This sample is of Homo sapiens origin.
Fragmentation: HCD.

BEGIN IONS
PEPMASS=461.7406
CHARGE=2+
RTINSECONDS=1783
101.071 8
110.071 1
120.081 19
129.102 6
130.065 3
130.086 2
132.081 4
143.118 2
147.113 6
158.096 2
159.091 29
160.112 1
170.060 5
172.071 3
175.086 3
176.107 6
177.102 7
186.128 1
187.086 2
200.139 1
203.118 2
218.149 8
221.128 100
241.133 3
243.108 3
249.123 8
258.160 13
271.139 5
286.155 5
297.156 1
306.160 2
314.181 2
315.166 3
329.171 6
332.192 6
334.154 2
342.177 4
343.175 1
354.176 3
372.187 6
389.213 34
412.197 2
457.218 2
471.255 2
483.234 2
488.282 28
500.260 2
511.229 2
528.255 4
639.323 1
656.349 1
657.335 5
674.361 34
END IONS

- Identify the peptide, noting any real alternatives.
  TFWVGNAK
Est. probability: 0.99

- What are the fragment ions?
  221.13	a2
389.21	y4
674.36	y6
159.09	immonium W
488.28	y5
120.08	immonium F
258.16	internal WV-CO
249.12	b2
218.15	y2
329.17	y6-NH3²⁺
147.11	y1
332.19	y3
129.10	y1-H2O
372.19	y4-NH3
286.16	internal WV
657.34	y6-NH3
271.14	internal VGN
342.18	internal VGNA
243.11	internal GNA
315.17	y3-NH3
172.07	internal GN
334.15	internal FW
306.16	internal FW-CO
314.18	y3-H2O
457.22	internal WVGN
130.09	y1-NH3
471.26	y5-NH3
343.18	internal WVG
200.14	y2-H2O

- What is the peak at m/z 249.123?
  Identity of m/z 249.123: b2 - the first 2 residues (TF), charge 1+.

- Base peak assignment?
  m/z 221.128 is identified as a2, representing the first 2 residues (TF), charge 1+, minus CO.

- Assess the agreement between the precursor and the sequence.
  Theoretical m/z 461.7427; mass error -4.6 ppm.